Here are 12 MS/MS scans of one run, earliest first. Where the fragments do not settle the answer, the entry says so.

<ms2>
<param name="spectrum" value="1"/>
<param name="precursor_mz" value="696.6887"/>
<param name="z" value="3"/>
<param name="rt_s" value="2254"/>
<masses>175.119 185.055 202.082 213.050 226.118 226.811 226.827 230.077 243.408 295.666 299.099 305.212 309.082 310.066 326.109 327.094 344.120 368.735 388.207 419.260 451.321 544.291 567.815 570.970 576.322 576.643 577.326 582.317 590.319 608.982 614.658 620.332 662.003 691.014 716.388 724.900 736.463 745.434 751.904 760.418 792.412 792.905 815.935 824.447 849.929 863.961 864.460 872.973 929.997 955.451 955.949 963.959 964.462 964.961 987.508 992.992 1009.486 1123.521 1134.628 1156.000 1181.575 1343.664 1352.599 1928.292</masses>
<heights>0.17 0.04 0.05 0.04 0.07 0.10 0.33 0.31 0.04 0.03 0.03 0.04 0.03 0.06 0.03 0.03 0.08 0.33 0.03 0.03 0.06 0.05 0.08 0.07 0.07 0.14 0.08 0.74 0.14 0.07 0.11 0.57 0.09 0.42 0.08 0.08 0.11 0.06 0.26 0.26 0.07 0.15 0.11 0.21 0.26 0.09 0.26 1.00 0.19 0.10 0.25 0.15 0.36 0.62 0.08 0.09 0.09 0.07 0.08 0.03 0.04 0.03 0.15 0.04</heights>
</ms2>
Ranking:
- NDNPQAASRPWDK[TMTpro]ER 99%
Fragment assignments:
  872.973 y12^2
  582.317 y12^3
  620.332 y13^3
  691.014 parent-NH3^3
  368.735 y3^2
  230.077 b2
  864.460 y12-NH3^2
  751.904 y10-NH3^2
  760.418 y10^2
  824.447 y11^2
  929.997 y13^2
  175.119 y1
  1352.599 b12
  736.463 y3
  815.935 y11-NH3^2
  863.961 y12-H2O^2
  724.900 y9^2
  1134.628 y6
  716.388 y9-NH3^2
  567.815 y6^2
  987.508 y14^2
  344.120 b3
  226.118 internal PQ
  202.082 a2
  213.050 b2-NH3
  305.212 whole tag
  327.094 b3-NH3
  326.109 b3-H2O

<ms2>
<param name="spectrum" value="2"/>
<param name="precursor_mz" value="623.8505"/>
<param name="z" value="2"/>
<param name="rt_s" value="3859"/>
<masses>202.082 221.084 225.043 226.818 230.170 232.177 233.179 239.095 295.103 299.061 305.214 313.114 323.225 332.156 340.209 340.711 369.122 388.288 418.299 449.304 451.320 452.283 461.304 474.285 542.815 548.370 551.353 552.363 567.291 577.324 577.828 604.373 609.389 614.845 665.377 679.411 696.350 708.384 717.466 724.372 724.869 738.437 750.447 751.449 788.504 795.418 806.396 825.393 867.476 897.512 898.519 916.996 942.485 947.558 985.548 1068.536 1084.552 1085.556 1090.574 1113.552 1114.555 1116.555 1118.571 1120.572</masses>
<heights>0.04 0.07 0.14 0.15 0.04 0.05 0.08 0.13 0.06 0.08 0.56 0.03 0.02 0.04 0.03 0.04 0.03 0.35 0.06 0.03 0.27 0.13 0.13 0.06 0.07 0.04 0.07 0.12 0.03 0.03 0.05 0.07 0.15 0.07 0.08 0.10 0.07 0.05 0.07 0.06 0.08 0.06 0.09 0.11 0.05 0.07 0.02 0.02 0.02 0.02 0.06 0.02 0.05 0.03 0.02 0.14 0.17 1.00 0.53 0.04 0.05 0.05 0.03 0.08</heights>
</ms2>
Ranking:
- [TMTpro]-FVQAFSSR selected as M+1 60%
Fragment assignments:
  305.214 whole tag
  452.283 b1
  751.449 b4 isotope
  679.411 b3
  750.447 b4
  551.353 b2
  898.519 b5 isotope
  332.156 y3-NH3
  567.291 y5
  897.512 b5

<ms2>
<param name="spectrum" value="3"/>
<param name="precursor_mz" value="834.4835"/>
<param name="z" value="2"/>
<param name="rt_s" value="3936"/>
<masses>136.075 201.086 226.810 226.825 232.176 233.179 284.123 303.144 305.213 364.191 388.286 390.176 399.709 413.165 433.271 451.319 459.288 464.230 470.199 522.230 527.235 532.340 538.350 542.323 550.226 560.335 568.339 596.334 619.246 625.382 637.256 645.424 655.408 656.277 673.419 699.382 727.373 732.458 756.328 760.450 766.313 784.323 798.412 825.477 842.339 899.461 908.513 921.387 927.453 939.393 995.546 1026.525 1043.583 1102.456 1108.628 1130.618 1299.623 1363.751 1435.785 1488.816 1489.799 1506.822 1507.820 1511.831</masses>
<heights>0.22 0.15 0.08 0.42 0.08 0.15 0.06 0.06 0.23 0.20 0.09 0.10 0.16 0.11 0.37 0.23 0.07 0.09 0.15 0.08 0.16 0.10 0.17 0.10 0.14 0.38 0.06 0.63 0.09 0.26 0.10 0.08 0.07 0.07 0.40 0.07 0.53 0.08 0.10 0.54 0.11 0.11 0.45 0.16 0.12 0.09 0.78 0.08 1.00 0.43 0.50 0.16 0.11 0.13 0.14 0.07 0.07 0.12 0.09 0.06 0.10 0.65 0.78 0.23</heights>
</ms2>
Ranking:
- [TMTpro]-PGTISPWSSK[TMTpro] 99%
Fragment assignments:
  908.513 y5
  596.334 y8-H2O^2
  760.450 b5
  995.546 y6
  673.419 b4
  560.335 b3
  625.382 y3
  305.213 whole tag
  451.319 y1
  538.350 y2
  825.477 parent-H2O^2
  1108.628 y7
  1043.583 b7
  532.340 a3
  542.323 b3-H2O
  732.458 a5
  645.424 a4
  459.288 b2
  655.408 b4-H2O
  1130.618 b8

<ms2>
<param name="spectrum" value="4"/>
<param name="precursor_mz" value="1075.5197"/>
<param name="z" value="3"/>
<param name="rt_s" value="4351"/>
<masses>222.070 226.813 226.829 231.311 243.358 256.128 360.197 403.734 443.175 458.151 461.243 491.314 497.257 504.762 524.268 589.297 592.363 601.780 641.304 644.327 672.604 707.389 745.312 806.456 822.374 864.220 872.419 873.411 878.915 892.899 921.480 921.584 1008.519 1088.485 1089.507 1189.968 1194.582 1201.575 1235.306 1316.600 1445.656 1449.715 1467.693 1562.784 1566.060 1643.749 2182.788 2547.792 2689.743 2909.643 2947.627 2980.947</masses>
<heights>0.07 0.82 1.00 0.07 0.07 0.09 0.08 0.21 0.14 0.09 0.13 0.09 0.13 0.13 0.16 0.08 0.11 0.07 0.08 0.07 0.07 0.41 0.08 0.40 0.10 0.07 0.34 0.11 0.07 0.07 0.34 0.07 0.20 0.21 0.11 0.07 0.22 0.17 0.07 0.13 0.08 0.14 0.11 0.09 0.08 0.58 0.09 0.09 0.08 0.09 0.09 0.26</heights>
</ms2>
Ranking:
- [TMTpro]-SVTDVDSGESVSIPTEDISEPMFHQGR selected as M+1 99%
Fragment assignments:
  1643.749 y14
  707.389 b4
  806.456 b5
  872.419 y7
  921.480 b6
  1194.582 b9
  1088.485 y9
  1008.519 b7
  1201.575 y10
  1449.715 b12-H2O
  443.175 internal PTED
  1316.600 y11
  497.257 y4
  592.363 b3
  1467.693 b12
  822.374 y14^2
  1562.784 b13-H2O
  491.314 b2
  1445.656 y12
  360.197 y3
  878.915 y15^2
  644.327 y5

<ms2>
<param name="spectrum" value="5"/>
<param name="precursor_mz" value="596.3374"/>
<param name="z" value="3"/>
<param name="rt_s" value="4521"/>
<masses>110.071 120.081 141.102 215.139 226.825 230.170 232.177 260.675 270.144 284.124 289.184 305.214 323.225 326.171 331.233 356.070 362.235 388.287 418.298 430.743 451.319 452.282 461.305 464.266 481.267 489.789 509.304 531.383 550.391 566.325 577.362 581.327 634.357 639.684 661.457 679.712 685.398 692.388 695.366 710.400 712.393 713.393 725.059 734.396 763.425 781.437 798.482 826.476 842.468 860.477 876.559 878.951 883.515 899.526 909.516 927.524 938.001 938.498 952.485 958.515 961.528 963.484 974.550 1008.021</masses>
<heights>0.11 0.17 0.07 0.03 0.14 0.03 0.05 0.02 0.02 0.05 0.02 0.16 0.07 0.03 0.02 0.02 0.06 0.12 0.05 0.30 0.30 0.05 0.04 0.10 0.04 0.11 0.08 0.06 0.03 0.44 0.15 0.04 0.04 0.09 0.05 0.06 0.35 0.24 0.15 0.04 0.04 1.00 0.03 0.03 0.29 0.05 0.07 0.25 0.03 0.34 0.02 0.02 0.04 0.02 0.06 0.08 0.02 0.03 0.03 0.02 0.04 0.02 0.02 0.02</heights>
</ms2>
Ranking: unknown

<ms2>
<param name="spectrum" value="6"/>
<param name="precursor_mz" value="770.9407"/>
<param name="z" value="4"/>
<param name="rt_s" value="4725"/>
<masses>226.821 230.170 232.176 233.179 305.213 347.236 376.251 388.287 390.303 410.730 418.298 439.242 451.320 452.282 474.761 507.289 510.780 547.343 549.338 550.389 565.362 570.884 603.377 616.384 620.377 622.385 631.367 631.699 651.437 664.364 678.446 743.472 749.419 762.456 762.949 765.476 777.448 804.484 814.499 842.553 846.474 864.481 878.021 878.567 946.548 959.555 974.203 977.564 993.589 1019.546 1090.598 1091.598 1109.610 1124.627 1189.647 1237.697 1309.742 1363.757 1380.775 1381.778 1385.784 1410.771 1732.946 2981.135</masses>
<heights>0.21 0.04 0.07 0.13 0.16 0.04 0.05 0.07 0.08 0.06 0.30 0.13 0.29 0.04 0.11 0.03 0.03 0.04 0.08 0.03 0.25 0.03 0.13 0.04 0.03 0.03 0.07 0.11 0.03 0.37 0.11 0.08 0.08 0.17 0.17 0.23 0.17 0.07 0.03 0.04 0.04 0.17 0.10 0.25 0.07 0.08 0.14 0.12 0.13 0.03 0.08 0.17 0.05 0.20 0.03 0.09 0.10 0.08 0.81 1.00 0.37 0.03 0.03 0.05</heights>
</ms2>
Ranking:
- [TMTpro]-AMIEAGAAAVHFED[Dehydrated]QLASVK[TMTpro]K[TMTpro] 25%
- [TMTpro]-AMIEAGAAAVHFE[Dehydrated]DQLASVK[TMTpro]K[TMTpro] 10%
The fragments leave the site open.
Fragment assignments (best match):
  451.320 y1
  305.213 whole tag
  631.699 y11^3 isotope
  878.021 y10^2
  1090.598 b9
  749.419 b4
  631.367 y11^3
  804.484 y9^2
  946.548 y11^2
  376.251 b1
  620.377 b3
  570.884 y5^2
  1019.546 b8
  1189.647 b10
  507.289 b2

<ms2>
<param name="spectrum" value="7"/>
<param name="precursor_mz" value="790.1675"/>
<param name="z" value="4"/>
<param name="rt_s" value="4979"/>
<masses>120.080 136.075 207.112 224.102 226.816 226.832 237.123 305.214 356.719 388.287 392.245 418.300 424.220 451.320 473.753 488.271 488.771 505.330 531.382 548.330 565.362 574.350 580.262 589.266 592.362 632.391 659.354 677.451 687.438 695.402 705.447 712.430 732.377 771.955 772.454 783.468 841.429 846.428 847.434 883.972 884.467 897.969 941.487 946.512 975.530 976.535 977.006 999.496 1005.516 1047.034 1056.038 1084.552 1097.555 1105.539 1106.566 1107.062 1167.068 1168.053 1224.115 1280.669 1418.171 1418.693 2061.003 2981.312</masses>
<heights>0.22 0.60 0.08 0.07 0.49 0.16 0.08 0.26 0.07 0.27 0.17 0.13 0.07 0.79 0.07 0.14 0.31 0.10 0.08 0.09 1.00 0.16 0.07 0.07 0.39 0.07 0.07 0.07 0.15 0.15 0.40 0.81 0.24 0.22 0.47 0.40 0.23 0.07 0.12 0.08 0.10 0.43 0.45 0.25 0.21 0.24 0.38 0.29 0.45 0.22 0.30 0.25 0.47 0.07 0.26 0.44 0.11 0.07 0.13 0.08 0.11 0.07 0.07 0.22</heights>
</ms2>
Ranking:
- [TMTpro]-SISIPDQDRFW[Dioxidation]LSAGTTYAFNK[TMTpro] 80%
Fragment assignments:
  565.362 y2
  712.430 y3
  451.320 y1
  136.075 immonium Y
  1097.555 b17-H2O^2
  941.487 b13^2
  1005.516 b15^2
  1107.062 b17^2 isotope
  897.969 b12^2
  705.447 b4
  783.468 y4
  592.362 b3
  977.006 b14^2
  1056.038 b16^2
  1106.566 b17^2
  305.214 whole tag
  841.429 b11^2
  120.080 immonium F
  1047.034 b16-H2O^2
  392.245 b1
  574.350 b3-H2O
  687.438 b4-H2O
  695.402 y3-NH3
  505.330 b2
  548.330 y2-NH3
  677.451 a4
  356.719 y3^2

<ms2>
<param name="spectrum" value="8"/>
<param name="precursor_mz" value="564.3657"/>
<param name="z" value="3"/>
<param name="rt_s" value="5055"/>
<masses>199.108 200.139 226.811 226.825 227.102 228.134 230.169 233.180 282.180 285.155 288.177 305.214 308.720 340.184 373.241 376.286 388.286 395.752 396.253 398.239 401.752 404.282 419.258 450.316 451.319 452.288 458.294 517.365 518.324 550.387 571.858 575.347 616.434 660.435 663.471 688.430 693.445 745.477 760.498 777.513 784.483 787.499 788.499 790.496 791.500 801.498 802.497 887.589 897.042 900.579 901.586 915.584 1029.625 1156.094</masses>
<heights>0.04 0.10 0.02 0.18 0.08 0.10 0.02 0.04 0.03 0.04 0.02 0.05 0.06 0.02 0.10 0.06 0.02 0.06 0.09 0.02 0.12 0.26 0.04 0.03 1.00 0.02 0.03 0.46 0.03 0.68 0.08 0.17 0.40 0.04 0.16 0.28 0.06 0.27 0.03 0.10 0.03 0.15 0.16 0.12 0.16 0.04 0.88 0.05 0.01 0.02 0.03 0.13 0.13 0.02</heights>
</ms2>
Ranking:
- [TMTpro]-NVGLVLPELK[TMTpro] selected as M+1 99%
Fragment assignments:
  451.319 y1
  688.430 b4
  575.347 b3
  788.499 b5 isotope
  791.500 y4 isotope
  787.499 b5
  790.496 y4
  396.253 y4^2 isotope
  395.752 y4^2
  693.445 y3
  305.214 whole tag
  660.435 a4
  419.258 b1
  518.324 b2
  901.586 b6 isotope
  340.184 internal LPE
  900.579 b6

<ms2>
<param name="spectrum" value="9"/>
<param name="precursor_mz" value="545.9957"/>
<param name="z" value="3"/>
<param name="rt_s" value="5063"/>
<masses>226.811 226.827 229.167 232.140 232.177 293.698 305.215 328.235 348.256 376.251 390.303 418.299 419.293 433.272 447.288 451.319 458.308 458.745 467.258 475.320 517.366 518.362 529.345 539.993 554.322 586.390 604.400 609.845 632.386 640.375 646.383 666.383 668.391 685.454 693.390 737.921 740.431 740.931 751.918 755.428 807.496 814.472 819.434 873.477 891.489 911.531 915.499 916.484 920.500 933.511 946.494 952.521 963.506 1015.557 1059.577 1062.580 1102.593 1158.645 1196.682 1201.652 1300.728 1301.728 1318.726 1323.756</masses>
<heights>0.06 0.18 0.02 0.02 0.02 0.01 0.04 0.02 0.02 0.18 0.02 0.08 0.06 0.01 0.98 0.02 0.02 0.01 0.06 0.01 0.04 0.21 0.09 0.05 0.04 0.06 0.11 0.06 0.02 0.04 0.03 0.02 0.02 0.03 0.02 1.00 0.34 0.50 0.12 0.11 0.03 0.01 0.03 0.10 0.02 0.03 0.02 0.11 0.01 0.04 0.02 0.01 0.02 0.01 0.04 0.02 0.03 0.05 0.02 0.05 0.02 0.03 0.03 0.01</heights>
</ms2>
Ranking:
- [TMTpro]-IVSVPVGEALLGR plus a sodium ion in place of a proton (+21.982 Da), site not determined 90%
Fragment assignments:
  916.484 y9-NH3
  604.400 b3
  529.345 y5
  418.299 b1
  586.390 b3-H2O
  609.845 y12^2
  467.258 y9^2
  539.993 parent-H2O^3
  1201.652 y12-NH3
  517.366 b2
  305.215 whole tag
  933.511 y9
  685.454 b4-H2O
  1102.593 y11-NH3
  819.434 y8-NH3
  458.308 y4
  232.140 y2
  390.303 a1
  915.499 y9-H2O
  1015.557 y10-NH3
  458.745 y9-NH3^2

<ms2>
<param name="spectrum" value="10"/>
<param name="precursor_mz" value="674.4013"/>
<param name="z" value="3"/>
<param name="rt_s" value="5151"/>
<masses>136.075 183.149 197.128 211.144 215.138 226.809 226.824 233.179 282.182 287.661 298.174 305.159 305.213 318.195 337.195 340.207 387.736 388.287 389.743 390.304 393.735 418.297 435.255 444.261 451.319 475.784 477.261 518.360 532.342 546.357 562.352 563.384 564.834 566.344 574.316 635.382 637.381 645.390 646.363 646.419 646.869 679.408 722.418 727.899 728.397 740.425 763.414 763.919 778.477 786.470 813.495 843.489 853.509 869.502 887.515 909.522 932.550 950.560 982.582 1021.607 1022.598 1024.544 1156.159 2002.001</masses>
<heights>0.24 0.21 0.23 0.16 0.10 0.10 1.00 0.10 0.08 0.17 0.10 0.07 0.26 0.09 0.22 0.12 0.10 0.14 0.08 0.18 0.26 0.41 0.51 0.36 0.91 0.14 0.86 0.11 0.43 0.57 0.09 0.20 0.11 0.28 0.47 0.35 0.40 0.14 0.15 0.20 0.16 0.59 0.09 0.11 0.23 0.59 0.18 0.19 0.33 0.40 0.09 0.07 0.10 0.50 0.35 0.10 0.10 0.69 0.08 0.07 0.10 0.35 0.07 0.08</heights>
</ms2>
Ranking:
- [TMTpro]-GDPVITIAPLSW[Oxidation]K[TMTpro] 75%
Fragment assignments:
  451.319 y1
  477.261 b2
  950.560 y5
  740.425 y3
  869.502 b6-H2O
  574.316 b3
  786.470 b5
  887.515 b6
  635.382 y2-H2O
  305.213 whole tag
  475.784 y5^2
  298.174 internal PLS
  853.509 y4
  932.550 y5-H2O
  722.418 y3-H2O
  282.182 internal IAP
  982.582 b7-H2O
  1021.607 y6

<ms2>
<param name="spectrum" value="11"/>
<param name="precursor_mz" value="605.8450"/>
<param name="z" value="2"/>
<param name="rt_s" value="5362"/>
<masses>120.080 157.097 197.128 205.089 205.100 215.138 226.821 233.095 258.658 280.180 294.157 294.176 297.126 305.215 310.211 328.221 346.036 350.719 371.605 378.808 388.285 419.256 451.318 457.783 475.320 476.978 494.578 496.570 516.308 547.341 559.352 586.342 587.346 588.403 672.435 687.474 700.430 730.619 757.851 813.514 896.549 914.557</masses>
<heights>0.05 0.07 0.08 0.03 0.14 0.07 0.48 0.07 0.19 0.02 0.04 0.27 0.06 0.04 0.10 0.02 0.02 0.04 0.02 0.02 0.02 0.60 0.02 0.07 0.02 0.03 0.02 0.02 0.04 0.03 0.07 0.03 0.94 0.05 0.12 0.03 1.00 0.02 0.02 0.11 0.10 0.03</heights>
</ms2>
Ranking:
- [TMTpro]-NPALITMF 99%
Fragment assignments:
  700.430 b4
  587.346 b3
  419.256 b1
  205.100 internal TM-CO
  672.435 a4
  813.514 b5
  896.549 b6-H2O
  310.211 internal LIT-H2O
  197.128 internal IT-H2O
  215.138 internal IT
  559.352 a3
  233.095 internal TM
  297.126 y2
  120.080 immonium F
  516.308 b2
  305.215 whole tag
  914.557 b6
  328.221 internal LIT

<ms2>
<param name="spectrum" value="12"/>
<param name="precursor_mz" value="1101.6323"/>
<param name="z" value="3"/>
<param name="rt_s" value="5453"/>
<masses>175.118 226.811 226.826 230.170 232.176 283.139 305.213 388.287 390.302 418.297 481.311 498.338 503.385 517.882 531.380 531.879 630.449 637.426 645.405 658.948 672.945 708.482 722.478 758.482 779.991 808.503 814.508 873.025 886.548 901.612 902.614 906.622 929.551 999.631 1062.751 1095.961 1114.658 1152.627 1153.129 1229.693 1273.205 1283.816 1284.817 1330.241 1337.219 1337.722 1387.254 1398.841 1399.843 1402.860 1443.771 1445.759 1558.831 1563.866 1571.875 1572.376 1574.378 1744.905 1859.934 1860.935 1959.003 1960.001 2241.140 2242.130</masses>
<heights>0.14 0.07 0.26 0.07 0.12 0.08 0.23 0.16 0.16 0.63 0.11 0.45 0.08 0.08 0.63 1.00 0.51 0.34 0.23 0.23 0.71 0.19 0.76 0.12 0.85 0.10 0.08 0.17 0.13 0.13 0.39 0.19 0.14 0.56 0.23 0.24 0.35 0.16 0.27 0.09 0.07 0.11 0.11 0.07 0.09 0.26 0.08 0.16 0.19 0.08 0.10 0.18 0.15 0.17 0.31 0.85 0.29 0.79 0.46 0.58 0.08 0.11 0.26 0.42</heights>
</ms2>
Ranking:
- [TMTpro]-LIVK[TMTpro]PNAVN[Deamidated]GELSEDDIQLFPLLR 99%
Fragment assignments:
  531.879 b4^2
  779.991 b9^2
  1744.905 y15
  722.478 b8^2
  672.945 b7^2
  531.380 b2
  418.297 b1
  1860.935 y16 isotope
  999.631 y8
  630.449 b3
  1859.934 y16
  498.338 y4
  2242.130 y20 isotope
  1114.658 y9
  637.426 b6^2
  1153.129 b16^2 isotope
  2241.140 y20
  1337.722 y21^2 isotope
  1095.961 parent-NH3^3
  1062.751 b4
  305.213 whole tag
  645.405 y5
  1445.759 y12
  873.025 b11^2
  390.302 a1
  1152.627 b16^2
  1558.831 y13
  175.118 y1
  886.548 y7
  1960.001 y17 isotope
  481.311 y4-NH3
  808.503 b10^2
  1229.693 y10
  1337.219 y21^2
  283.139 internal PNA
  1959.003 y17
  503.385 a2
  1273.205 b18^2

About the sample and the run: Digestion of the proteins employed trypsin. Measurements were performed with Orbitrap Fusion Lumos as the instrument.